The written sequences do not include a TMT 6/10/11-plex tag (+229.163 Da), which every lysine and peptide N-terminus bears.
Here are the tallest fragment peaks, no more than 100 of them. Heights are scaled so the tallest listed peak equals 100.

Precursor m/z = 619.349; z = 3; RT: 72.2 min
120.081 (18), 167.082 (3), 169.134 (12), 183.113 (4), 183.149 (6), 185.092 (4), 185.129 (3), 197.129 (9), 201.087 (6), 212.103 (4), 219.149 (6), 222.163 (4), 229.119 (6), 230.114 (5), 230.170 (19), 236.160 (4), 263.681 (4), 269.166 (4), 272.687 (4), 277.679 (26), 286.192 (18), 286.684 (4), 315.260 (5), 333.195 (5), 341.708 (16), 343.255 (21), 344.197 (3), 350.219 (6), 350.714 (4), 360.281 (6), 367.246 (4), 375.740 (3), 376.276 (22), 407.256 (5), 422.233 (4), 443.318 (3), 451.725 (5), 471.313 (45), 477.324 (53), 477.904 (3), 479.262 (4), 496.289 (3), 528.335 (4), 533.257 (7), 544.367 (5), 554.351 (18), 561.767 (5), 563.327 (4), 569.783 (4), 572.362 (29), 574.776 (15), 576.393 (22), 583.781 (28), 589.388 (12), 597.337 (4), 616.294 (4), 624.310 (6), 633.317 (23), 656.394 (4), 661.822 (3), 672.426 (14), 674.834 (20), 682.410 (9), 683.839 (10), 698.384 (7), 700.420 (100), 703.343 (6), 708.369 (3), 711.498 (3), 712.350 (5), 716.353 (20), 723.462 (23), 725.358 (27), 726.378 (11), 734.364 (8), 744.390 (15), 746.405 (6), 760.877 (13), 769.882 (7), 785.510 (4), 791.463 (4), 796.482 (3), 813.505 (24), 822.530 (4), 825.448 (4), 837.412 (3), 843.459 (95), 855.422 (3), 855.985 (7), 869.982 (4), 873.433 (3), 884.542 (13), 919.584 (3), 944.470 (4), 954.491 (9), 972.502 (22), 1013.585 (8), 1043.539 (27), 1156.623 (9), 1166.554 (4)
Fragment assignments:
633.32,y5
746.41,y6
843.46,y7
422.23,y7++
972.50,y8
1043.54,y9
1156.62,y10
343.26,b1
471.31,b2
572.36,b3
700.42,b4
813.51,b5
884.54,b6
1013.59,b7
869.98,b13++
229.12,y2-H2O
616.29,y5-NH3
825.45,y7-H2O
954.49,y8-H2O
554.35,b3-H2O
682.41,b4-H2O
796.48,b5-NH3
315.26,a1
443.32,a2
544.37,a3
672.43,a4
785.51,a5
185.13,LA internal
201.09,AE internal
212.10,QT-H2O internal
230.11,QT internal
367.25,PIR internal
496.29,EPIR internal
597.34,PIRET internal
726.38,PIRETE internal
230.17,cleaved tag
What it could be:
* LQTQLAEPIRETEV (0.99)
Modifications: only the fixed ones | Chemical formula: C78[13C]4H139N20[15N]O27 | Calculated monoisotopic mass: 1855.0254 Da | Protein match: Calcium-transporting ATPase (PMCA, Q59DP8) | Organism: Drosophila melanogaster | Observed mass: 1855.025 Da

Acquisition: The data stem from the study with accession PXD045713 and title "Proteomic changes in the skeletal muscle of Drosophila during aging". Source species: Drosophila melanogaster. Conditions of this sample: run type: fraction series; strain: w1118; material: thorax (skeletal muscle), male; mixed conditions: age 1 week and 8 weeks; fraction: 14. The sample was digested using trypsin. Run on Orbitrap Fusion, fragmented with HCD.